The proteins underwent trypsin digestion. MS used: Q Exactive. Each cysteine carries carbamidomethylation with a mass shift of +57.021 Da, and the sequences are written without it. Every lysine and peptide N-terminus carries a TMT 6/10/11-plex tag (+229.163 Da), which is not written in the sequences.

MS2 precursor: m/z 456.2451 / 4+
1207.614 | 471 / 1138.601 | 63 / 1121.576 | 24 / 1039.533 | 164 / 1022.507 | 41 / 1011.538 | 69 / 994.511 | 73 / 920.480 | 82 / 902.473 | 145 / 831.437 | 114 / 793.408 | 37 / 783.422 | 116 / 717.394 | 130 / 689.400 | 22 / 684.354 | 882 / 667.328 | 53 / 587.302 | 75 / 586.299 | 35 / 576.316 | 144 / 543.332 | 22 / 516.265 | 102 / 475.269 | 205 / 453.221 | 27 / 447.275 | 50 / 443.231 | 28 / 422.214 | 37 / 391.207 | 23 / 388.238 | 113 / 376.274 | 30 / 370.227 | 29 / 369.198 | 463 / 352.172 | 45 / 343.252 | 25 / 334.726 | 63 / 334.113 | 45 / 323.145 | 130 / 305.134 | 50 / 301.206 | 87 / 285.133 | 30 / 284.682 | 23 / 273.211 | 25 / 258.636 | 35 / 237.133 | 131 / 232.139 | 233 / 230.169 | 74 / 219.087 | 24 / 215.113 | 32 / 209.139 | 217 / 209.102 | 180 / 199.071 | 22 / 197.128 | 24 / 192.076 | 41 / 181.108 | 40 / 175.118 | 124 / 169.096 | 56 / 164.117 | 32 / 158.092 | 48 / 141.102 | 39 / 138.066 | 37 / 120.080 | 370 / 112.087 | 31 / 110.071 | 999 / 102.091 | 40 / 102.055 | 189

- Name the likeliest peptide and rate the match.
  ASSELNAHVPAFHGR, 0.99

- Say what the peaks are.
  imm(E) (102.055); imm(H) (110.071); imm(R-NH3) (112.087); imm(F) (120.080); internal PA-CO (141.102); y1-NH3 (158.092); internal PA (169.096); y1 (175.118); internal AH-CO (181.108); internal VP (197.128); internal AH (209.102); internal HV-CO (209.139); y2-NH3 (215.113); cleaved tag (230.169); y2 (232.139); internal HV (237.133); y4++ (258.636); a1 (273.211); internal FH (285.133); b1 (301.206); internal NAH (323.145); y3-NH3 (352.172); y3 (369.198); b2-H2O (370.227); b2 (388.238); internal NAHV (422.214); a3 (447.275); internal PAFH (453.221); b3 (475.269); y4 (516.265); b4-H2O (586.299); y5 (587.302); y6-NH3 (667.328); y6 (684.354); a5 (689.400); b5 (717.394); y7 (783.422); b6 (831.437); b7 (902.473); y8 (920.480); a8 (1011.538); b8-NH3 (1022.507); b8 (1039.533); b9-NH3 (1121.576); b9 (1138.601)

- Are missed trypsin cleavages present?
  No, none.

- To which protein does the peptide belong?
  Uncharacterized protein (NEMVEDRAFT_v1g210294, A7SCV1), residues 199 to 213.